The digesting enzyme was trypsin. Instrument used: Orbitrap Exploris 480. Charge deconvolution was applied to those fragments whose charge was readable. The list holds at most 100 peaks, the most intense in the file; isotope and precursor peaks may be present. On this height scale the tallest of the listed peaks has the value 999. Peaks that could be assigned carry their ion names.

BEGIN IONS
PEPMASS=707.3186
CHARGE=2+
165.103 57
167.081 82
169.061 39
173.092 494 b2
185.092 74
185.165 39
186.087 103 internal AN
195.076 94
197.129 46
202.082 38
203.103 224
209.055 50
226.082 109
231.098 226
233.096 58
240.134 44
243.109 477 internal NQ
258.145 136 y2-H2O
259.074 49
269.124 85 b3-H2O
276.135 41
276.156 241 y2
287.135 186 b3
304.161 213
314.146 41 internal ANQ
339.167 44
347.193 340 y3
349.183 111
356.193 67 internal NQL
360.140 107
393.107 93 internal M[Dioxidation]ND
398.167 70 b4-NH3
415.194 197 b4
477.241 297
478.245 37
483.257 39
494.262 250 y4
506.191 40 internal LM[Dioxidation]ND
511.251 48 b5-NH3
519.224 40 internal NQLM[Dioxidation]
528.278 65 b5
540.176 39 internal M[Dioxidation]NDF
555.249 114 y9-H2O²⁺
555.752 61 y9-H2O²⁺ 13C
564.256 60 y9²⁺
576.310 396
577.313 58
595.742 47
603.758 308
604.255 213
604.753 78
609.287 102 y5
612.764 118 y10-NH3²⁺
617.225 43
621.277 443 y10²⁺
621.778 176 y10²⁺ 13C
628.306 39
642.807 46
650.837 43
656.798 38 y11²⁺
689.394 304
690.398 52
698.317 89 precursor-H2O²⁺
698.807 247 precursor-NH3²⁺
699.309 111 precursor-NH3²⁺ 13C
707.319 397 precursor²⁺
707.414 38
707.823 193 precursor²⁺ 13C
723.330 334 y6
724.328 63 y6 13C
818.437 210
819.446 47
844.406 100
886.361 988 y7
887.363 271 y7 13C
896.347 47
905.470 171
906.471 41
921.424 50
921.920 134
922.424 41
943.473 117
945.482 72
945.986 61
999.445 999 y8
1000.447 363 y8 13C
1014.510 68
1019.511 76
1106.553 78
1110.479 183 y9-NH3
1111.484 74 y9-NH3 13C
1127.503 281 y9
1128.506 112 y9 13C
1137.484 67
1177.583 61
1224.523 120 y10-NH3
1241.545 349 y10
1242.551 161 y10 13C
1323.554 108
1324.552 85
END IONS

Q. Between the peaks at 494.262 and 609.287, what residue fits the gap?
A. gap=115.025; residue=aspartate (D); residue mass=115.027

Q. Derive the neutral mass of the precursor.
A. (m/z − 1.00728) × 2 = 1412.623 Da.

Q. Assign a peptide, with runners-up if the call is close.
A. TANQLM[Dioxidation]NDFAEK
Confidence in the match: strong, 90%

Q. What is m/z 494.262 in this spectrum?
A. m/z 494.262: y4, the last 4 residues (FAEK), charge 1+.

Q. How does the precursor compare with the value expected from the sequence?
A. Compared with the calculated m/z (707.3194), the error amounts to -1.1 ppm.

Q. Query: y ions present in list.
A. y2, y3, y4, y5, y6, y7, y8, y9, y10 and y11.